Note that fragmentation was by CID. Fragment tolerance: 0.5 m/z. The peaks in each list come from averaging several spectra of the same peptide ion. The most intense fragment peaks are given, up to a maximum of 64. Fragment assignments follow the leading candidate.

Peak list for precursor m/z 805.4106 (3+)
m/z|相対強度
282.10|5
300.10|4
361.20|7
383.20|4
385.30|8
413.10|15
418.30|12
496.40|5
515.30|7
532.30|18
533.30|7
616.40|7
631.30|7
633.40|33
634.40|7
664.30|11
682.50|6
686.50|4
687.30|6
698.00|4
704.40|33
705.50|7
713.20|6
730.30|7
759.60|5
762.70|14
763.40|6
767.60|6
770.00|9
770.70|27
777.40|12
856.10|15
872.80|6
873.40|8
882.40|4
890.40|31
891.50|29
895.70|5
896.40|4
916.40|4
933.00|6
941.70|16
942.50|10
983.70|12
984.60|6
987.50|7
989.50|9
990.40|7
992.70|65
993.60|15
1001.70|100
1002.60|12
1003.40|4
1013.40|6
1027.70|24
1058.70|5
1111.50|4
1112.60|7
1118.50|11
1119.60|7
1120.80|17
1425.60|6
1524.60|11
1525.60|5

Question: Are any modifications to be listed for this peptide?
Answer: Yes, the peptide has oxidation on M11.

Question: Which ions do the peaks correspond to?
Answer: 282.10: b3-H2O | 300.10: b3 | 361.20: y2 | 385.30: a4 | 418.30: y3 | 515.30: y4-NH3 | 532.30: y4 | 533.30: y4 isotope | 633.40: y5 | 634.40: y5 isotope | 664.30: b7-H2O | 682.50: b7 | 687.30: y6-NH3 | 704.40: y6 | 705.50: y6 isotope | 762.70: b15++ | 777.40: b8-H2O | 856.10: b16++ | 873.40: y7-NH3 | 890.40: y7 | 895.70: y16++ | 933.00: b18-H2O++ | 989.50: y8 | 990.40: y8 isotope | 992.70: y18-H2O++ | 1001.70: y18++ | 1027.70: b20++ | 1118.50: y9 | 1119.60: y9 isotope | 1120.80: b21++ | 1425.60: b14

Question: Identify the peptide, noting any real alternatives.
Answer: LSVIPDGIPAM(ox)SVEVWATNGWR
P(correct): 0.99
Other possibilities: nothing close

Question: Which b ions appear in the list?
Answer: b3, b7, b14, b15, b16, b20 and b21.